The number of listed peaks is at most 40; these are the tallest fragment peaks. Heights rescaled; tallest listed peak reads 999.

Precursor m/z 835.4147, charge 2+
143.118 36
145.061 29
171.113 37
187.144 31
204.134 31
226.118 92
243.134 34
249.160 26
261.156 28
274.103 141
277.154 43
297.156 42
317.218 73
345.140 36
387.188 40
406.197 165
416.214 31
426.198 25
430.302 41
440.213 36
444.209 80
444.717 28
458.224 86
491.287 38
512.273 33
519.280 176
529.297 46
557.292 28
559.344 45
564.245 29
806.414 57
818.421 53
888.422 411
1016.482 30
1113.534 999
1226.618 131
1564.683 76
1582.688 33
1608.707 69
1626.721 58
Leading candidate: AVSGELPQPQVEM[+15.9949]P[+15.9949]R
Reliability: 35%
Matched peaks: a2 (143.118); SG internal (145.061); b2 (171.113); PQ internal (226.118); EL internal (243.134); SGE internal (274.103); b4-H2O (297.156); SGEL internal (387.188); a5 (416.214); b5-H2O (426.198); b5 (444.209); y7 2+ (444.717); a6 (529.297); b6 (557.292); y4 (564.245); y7 (888.422); y8 (1016.482); y9 (1113.534); y10 (1226.618)

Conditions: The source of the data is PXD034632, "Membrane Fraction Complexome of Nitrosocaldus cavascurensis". The specimen is from Candidatus Nitrosocaldus cavascurensis. Sample conditions: material: cell membrane fraction; medium: freshwater medium with 1 mM ammonium chloride and 1 mM pyruvate; setting: bioreactor batch culture at 68 °C, pH 7.0; extract: n-dodecyl-beta-D-maltoside solubilized membrane proteins, blue-native PAGE gel bands. The digestion used trypsin. Mass spectrometer: Q Exactive HF. Fragment m/z values are singly charged equivalents where a charge could be assigned, and as recorded otherwise.